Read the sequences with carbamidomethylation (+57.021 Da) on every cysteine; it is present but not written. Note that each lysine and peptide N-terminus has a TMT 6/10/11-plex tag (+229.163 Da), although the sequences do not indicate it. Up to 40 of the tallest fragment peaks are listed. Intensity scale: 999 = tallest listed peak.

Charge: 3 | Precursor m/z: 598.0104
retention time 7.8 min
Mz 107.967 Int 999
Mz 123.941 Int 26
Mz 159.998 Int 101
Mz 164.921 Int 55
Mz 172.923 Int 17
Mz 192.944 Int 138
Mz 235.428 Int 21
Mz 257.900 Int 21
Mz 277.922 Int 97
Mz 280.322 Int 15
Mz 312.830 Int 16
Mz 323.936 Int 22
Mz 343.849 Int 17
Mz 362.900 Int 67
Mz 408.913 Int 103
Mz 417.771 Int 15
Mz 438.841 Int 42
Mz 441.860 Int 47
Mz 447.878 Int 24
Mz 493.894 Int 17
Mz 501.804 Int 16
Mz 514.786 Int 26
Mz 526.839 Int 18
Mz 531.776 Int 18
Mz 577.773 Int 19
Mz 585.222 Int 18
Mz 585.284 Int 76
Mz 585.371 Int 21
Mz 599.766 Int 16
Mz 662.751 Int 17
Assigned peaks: no assignments
Shortlist: no peptide assigned
Precursor neutral mass: 1791.009 Da

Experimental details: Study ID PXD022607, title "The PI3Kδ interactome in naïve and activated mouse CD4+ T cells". The sample analysed here came from Mus musculus. Protease for the digest: trypsin. Data were collected with HCD fragmentation on Q Exactive Plus.